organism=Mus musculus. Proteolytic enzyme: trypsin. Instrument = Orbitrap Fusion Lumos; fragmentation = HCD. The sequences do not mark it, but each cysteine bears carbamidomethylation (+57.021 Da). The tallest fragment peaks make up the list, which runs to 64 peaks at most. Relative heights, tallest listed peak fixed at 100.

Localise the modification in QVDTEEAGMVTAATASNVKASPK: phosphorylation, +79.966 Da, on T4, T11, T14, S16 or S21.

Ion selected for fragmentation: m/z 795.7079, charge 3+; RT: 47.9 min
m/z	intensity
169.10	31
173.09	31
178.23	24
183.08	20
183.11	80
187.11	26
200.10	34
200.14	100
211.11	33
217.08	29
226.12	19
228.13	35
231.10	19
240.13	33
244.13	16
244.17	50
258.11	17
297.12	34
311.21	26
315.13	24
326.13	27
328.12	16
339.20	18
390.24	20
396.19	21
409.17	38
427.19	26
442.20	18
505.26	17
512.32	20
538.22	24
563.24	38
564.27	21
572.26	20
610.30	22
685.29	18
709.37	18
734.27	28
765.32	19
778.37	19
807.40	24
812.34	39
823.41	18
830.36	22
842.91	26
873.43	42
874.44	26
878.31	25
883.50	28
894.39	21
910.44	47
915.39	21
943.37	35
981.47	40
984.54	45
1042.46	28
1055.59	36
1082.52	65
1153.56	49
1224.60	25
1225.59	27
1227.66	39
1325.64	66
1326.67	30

S21, not S16, is consistent with y5 at 610.30, y6 at 709.37 and y7 at 823.41. When tested against y5 at 610.30, y8 at 910.44 and y9 at 981.47, the placement at S21 holds and the placement at T14 does not. y8 at 910.44, y10 at 1082.52 and y11 at 1153.56 can be matched with the modification on S21, but not with it on T11. The site is S21, and the peptide is written QVDTEEAGMVTAATASNVKAS[+79.9663]PK.

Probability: 0.99
Explained peaks:
  173.09 int TA
  200.14 a2
  211.11 b2-NH3
  217.08 int DT
  228.13 b2
  231.10 int TE
  244.17 y2
  258.11 int EAG
  326.13 b3-NH3
  427.19 b4-NH3
  512.32 y5-H3PO4
  610.30 y5
  709.37 y6
  812.34 b8-H2O
  823.41 y7
  830.36 b8
  883.50 y9-H3PO4
  910.44 y8
  943.37 b9-H2O
  981.47 y9
  984.54 y10-H3PO4
  1042.46 b10-H2O
  1055.59 y11-H3PO4
  1082.52 y10
  1153.56 y11
  1224.60 y12
  1225.59 y12 13C
  1227.66 y13-H3PO4
  1325.64 y13